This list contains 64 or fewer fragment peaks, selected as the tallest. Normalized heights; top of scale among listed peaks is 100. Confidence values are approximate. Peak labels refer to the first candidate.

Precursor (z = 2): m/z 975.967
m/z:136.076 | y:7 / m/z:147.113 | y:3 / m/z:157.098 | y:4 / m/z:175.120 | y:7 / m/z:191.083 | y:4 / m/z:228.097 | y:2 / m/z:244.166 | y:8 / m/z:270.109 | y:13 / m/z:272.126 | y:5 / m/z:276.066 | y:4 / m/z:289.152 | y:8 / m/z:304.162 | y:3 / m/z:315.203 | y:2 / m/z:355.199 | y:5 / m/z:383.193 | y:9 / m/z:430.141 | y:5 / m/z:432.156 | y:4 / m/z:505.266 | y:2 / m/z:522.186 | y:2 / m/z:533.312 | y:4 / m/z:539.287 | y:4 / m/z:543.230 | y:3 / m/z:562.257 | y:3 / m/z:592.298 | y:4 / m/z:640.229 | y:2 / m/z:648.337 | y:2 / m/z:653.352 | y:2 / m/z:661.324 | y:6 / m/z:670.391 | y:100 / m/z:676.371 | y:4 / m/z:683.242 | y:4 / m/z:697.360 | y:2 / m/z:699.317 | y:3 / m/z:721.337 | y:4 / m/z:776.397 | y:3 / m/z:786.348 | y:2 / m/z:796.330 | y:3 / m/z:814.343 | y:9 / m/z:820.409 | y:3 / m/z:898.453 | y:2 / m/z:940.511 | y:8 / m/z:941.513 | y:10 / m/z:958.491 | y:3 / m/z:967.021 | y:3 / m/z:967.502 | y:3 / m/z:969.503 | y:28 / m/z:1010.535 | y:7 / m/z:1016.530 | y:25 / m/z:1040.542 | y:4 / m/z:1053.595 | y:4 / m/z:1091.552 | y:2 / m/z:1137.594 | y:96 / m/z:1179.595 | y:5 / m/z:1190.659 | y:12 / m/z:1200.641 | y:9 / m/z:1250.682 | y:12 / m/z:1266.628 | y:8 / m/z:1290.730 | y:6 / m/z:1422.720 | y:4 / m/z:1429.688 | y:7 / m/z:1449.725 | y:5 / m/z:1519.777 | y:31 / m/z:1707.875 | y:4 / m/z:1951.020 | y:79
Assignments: 157.098 -> b_2, 175.120 -> y_1, 270.109 -> internal-PGD, 272.126 -> b_3, 276.066 -> internal-DC(cam), 304.162 -> y_2, 383.193 -> internal-PGDL, 430.141 -> internal-DC(cam)PG, 432.156 -> b_4, 670.391 -> y_6, 683.242 -> b_7-H2O, 786.348 -> a_8, 796.330 -> b_8-H2O, 814.343 -> b_8, 969.503 -> y_9, 1040.542 -> y_10, 1137.594 -> y_11, 1250.682 -> y_12, 1422.720 -> y_14, 1519.777 -> y_15
Peptide candidates:
- GVDC(cam)PGDLPAPSDPGLVER (prob. 0.99)
PTMs: carbamidomethylation on C4; Monoisotopic mass: 1949.9153 Da; Explained intensity: 54%; Cleavages seen: 11 of 18; From protein: Quinolinate synthase (nadA, A0ABY3Z9G7); Position in protein: 30-48

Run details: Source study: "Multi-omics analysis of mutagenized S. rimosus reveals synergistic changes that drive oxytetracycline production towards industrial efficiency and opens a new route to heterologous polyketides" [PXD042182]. Sampled organism(s): Streptomyces rimosus subsp. rimosus. Digestion was done with trypsin. Analysis was carried out on Q Exactive HF. Fragment m/z values are singly charged equivalents where a charge could be assigned, and as recorded otherwise.